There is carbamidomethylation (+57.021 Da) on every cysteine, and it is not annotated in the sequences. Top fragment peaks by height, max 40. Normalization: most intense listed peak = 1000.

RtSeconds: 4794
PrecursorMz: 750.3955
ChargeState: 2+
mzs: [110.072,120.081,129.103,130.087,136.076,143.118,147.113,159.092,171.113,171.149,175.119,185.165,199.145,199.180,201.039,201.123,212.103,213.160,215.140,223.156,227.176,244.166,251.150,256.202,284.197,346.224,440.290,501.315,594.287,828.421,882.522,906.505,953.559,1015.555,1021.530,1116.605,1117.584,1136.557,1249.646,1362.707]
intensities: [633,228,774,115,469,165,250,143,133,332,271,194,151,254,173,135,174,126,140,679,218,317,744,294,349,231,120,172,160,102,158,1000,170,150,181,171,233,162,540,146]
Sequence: HLLDDPSYVATLR, high
Formula: C67H106N18O21; Calculated monoisotopic mass: 1498.7780 Da; Precursor error: -1.0 ppm; Intensity explained: 54%; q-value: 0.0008; Observed mass: 1498.776 Da; Order not fixed by the main ion series: H1-L2, P6-L12
Annotated peaks: 110.07 = Imm-H, 136.08 = Imm-Y, 143.12 = int. VA-CO, 171.11 = int. VA, 175.12 = y1, 199.18 = int. LL-CO, 215.14 = int. TL, 223.16 = a2, 227.18 = int. LL, 251.15 = b2, 346.22 = b3-H2O, 594.29 = b5, 906.51 = y8, 1021.53 = y9, 1136.56 = y10, 1249.65 = y11

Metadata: Sample: Tenebrio molitor. Gonad proteins digested to peptides; EASY-nLC 1200 with C18 trap and 15 cm analytical column, 120-min gradient, Q Exactive HF, data-dependent acquisition. Sample conditions: material: ovary; time: 1 days post-eclosion. Enzymatic digestion was performed using trypsin. For these measurements the instrument was Q Exactive HF and fragmentation was done by HCD.